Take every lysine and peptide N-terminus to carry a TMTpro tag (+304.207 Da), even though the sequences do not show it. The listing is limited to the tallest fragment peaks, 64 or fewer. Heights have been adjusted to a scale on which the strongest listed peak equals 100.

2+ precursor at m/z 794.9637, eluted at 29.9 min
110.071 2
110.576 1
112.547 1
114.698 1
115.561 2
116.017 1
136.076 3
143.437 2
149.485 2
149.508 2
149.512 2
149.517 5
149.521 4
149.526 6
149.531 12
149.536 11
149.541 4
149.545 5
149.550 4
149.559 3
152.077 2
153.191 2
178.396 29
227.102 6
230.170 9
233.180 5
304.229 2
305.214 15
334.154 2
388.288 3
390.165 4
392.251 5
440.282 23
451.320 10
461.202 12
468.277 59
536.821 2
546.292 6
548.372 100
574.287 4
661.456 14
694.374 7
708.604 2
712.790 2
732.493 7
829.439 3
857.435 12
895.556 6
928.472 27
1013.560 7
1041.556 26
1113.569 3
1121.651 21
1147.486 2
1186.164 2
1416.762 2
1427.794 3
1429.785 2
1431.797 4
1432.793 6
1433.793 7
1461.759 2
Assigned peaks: y1 at 451.320; y2 at 548.372; y3 at 661.456; y4 at 732.493; y5 at 895.556; y7 at 1121.651; b1 at 468.277; b3 at 694.374; b4 at 857.435; b5 at 928.472; b6 at 1041.556; a1 at 440.282; a4 at 829.439; a6 at 1013.560; PE internal at 227.102; PEY internal at 390.165; PEYA internal at 461.202; PEYAL internal at 574.287; imm(Y) at 136.076; tag ion at 305.214
Best candidate: YPEYALPK
How sure: secure
Lower-ranked matches: none
PTMs: only the fixed ones
Molecular formula: C64[13C]14H119N11[15N]4O19
Calculated mass: 1587.9158 Da
Matched intensity: 67%
Backbone bonds with an ion: 6 of 7
Termini: one end was not made by the enzyme

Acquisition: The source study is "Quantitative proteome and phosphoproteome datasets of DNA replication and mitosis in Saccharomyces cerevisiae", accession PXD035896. The sample was obtained from Saccharomyces cerevisiae. Conditions of this sample: strain: W303; material: cells; genotype: wild type; medium: YEPD (yeast extract, peptone, glucose); method: TMT isobaric labelling. Proteolysis: trypsin. Fragmentation: HCD.